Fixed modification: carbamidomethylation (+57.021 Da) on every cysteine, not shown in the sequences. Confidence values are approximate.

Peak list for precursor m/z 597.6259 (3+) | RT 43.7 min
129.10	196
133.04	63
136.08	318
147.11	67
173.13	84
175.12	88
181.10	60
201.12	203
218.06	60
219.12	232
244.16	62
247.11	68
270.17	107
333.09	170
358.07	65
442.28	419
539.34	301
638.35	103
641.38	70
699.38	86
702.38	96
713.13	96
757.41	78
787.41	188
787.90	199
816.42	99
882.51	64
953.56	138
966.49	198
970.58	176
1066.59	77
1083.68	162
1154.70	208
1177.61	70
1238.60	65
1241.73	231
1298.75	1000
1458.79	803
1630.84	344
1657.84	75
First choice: CGDCGSALAGISTLRPR (confidence 0.99)
Modifications: only the fixed ones
Formula: C71H123N25O25S2
Share of listed intensity explained: 55%
Species: Candida albicans
Peak annotations: {"y1": 175.12, "y9": 970.58, "y10": 1083.68, "y11": 1154.70, "y12": 1241.73, "y13": 1298.75, "y14": 1458.79, "y15^2": 787.41, "y16": 1630.84, "b2": 218.06, "b3": 333.09, "y8-NH3": 882.51, "y9-NH3": 953.56, "a1": 133.04, "int IS-CO": 173.13, "int IS": 201.12}

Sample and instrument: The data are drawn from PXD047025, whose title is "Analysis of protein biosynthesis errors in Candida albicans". The sample material stems from Candida albicans. Sample conditions: strain: T0; genotype: wild type; material: cells; medium: YPD; time: exponential phase (OD 1.0-1.5). Digested with trypsin. Note that the instrument was Q Exactive.